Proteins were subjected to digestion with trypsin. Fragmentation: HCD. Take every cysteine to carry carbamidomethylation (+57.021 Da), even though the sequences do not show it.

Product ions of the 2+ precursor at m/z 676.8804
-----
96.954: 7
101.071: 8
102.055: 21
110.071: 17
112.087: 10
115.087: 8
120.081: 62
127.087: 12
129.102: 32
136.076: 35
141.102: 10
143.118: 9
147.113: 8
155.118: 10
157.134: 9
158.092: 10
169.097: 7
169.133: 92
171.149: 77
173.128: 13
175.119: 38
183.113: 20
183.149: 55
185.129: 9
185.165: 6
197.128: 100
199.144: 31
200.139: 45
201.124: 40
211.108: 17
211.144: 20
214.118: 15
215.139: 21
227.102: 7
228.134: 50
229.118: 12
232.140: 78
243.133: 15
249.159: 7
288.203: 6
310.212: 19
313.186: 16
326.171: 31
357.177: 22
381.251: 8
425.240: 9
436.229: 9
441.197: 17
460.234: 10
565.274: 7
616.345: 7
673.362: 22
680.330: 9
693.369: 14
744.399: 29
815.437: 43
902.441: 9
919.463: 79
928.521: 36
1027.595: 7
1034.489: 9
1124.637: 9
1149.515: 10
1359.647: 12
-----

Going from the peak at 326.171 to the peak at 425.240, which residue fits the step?
The interval measures 99.069 and matches valine (V), residue mass 99.068.

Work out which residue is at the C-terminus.
Arginine (R).

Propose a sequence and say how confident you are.
DIPVIAAGGIVDGR, very strong

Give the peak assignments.
232.14 y_2
228.13 int. GGI
815.44 y_9
201.12 a_2
175.12 y_1
928.52 y_10
326.17 b_3
744.40 y_8
673.36 y_7
310.21 int. IPV
211.11 b_2-H2O
229.12 b_2
158.09 y_1-NH3
112.09 imm R-NH3
425.24 b_4
1124.64 y_12
381.25 int. PVIA
616.35 y_6
1027.60 y_11
Another precursor seems to contribute: VVNLELPIDDPEKENFR (3+, m/z 676.36): b_2 199.14, b_3 313.19, y_3 436.23, y_4 565.27, y_5 693.37, y_7 919.46, y_8 1034.49, y_9 1149.52, y_11 1359.65